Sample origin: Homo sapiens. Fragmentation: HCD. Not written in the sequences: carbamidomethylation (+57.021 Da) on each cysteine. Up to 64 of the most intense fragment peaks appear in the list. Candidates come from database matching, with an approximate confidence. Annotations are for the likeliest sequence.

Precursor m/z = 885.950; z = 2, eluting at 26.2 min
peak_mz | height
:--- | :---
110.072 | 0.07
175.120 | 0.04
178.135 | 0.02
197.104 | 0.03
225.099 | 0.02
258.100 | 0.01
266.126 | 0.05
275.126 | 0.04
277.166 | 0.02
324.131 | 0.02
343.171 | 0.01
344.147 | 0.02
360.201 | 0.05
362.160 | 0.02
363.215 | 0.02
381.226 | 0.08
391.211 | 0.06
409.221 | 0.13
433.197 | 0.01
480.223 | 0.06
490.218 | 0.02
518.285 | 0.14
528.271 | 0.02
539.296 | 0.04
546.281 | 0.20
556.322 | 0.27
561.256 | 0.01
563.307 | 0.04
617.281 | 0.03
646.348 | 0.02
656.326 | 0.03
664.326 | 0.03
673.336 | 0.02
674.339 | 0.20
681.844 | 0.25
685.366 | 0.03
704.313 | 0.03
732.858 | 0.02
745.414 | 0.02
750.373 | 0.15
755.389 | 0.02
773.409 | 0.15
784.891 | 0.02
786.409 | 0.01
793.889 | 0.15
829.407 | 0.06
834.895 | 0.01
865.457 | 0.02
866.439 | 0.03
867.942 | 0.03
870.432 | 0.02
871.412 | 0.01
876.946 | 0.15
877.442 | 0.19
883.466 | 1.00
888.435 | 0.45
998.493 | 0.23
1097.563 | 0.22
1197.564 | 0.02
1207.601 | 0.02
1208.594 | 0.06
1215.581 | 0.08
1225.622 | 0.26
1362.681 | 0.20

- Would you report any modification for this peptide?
  None to report.

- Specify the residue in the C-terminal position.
  That is arginine (R).

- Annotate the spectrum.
  y1 = 175.120; y4 = 360.201; y6 = 556.322; y7 = 685.366; y8 = 786.409; y9 = 883.466; y10 = 998.493; y11 = 1097.563; y12 = 1225.622; y13 = 1362.681; y13++ = 681.844; y14++ = 750.373; y15++ = 793.889; y16++ = 829.407; b4 = 409.221; b5 = 546.281; b6 = 674.339; b7 = 773.409; b8 = 888.435; b11 = 1215.581; y4-NH3 = 343.171; y6-NH3 = 539.296; y9-H2O = 865.457; y9-NH3 = 866.439; y12-H2O = 1207.601; y12-NH3 = 1208.594; y13-NH3++ = 673.336; y15-H2O++ = 784.891; b4-H2O = 391.211; b5-H2O = 528.271; b6-H2O = 656.326; b8-H2O = 870.432; b8-NH3 = 871.412; b11-H2O = 1197.564; a4 = 381.226; a5 = 518.285; a6 = 646.348; a7 = 745.414; p-H2O++ = 876.946; p-NH3++ = 877.442; int(SH-CO) = 197.104; int(SH) = 225.099; int(HQ) = 266.126; int(HH) = 275.126; int(SHH-H2O) = 344.147; int(SHH) = 362.160; int(ASHH) = 433.197; int(HQVD) = 480.223; int(SHHQ) = 490.218; imm(H) = 110.072

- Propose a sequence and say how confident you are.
  IASHHQVDPTEPVGGAR
How sure: 99%

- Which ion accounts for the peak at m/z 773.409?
  At m/z 773.409 the ion is b7, which denotes the first 7 residues (IASHHQV), charge 1+.

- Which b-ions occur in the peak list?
  b4, b5, b6, b7, b8 and b11.

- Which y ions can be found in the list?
  y1, y4, y6, y7, y8, y9, y10, y11, y12, y13, y14, y15 and y16.